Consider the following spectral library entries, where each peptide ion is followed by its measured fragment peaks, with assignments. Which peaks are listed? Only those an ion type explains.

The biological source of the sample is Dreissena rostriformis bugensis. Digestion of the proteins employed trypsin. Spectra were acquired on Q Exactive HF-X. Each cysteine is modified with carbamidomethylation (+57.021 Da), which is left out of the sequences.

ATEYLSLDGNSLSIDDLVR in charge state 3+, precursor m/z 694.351
102.055|97 immonium E
136.076|162 immonium Y
145.097|100 a_2
155.081|138 b_2-H2O
173.092|91 b_2
173.129|300 LS-CO internal
175.119|193 y_1
183.112|56 LS-H2O internal
201.124|185 LS internal
229.118|42 LD internal
249.159|62 YL-CO internal
265.120|53 EY-CO internal
277.152|59 YL internal
284.124|219 b_3-H2O
287.098|58 DGN internal
293.115|70 EY internal
302.135|105 b_3
316.151|57 SLD internal
344.145|66 IDD internal
387.273|194 y_3
437.202|84 a_4
465.198|78 b_4
502.299|227 y_4
560.278|55 b_5-H2O
578.282|48 b_5
617.326|468 y_5
647.297|52 b_6-H2O
730.407|264 y_6
817.440|1000 y_7
1017.552|87 y_9
Confidence: secure

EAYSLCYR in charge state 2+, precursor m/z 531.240
102.055|79 a_1
112.087|82 immonium R-NH3
133.043|77 immonium C(cam)
136.076|1000 immonium Y
158.092|146 y_1-NH3
173.092|232 a_2
175.119|569 y_1
183.076|118 b_2-H2O
201.087|135 b_2
338.182|101 y_2
498.213|435 y_3
611.296|360 y_4
698.327|725 y_5
861.390|305 y_6
932.424|65 y_7
Confidence: secure

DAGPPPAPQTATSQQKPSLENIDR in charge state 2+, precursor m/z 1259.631
155.081|59 GP internal
175.119|387 y_1
226.120|78 PQ internal
244.093|98 b_3
266.150|64 PPA internal
290.145|74 y_2
323.172|52 AGPP internal
341.146|254 b_4
363.202|282 PPPA internal
438.196|104 b_5
517.266|141 y_4
588.284|89 b_7-H2O
606.282|224 b_7
646.312|136 y_5
759.390|57 y_6
943.484|1000 y_8
947.991|68 y_17-H2O++
956.993|400 y_17++
1003.477|75 b_11
1041.028|100 y_19++
1071.580|152 y_9
1089.562|484 y_20++
1129.578|67 y_21-NH3++
1138.095|645 y_21++
1138.588|994 y_21++ isotope
1166.603|246 y_22++
1193.609|80 y_23-NH3++
1199.627|102 y_10
1202.111|145 y_23++
1202.602|243 y_23++ isotope
1251.129|283 precursor-NH3++
1327.698|85 y_11
1414.732|88 y_12
1515.765|107 y_13
1586.817|69 y_14
1687.839|67 y_15
1912.969|205 y_17
2081.022|60 y_19
Confidence: secure